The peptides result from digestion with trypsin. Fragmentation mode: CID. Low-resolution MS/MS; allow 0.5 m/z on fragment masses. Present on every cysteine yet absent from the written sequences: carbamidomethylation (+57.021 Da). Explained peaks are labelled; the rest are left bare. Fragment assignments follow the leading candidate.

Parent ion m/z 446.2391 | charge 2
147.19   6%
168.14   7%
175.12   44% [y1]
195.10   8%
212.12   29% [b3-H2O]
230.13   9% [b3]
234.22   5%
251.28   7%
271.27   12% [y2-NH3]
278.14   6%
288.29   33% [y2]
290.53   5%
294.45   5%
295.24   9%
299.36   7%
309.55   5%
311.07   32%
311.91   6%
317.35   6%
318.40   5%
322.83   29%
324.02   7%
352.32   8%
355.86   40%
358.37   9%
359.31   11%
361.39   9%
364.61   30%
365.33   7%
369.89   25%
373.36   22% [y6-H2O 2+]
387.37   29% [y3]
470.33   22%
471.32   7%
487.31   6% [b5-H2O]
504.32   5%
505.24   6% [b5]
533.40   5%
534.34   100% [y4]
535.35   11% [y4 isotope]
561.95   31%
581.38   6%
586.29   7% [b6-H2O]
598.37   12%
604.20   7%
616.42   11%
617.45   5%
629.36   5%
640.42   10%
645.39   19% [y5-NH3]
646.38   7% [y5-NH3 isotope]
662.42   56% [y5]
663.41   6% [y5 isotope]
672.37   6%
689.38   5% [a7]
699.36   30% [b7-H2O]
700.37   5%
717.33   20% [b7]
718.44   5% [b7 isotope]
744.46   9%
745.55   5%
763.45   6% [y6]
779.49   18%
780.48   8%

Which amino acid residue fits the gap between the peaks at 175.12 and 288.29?
A residue mass of 113.08, that of leucine or isoleucine (L/I), matches the observed gap of 113.17.

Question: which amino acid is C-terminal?
R, that is, arginine.

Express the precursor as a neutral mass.
Taking the proton mass 1.00728 off the m/z and then multiplying by 2 gives 890.464 Da.

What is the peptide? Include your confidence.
{"AGTQM(+15.99)VIR": "99%"}

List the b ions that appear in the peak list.
b3, b5 and b7.

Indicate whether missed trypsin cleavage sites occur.
Missed cleavages: none.

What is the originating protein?
Transferase (B9G79_03580, A0A1Z3N5F8, Bdellovibrio bacteriovorus), residues 317 to 324.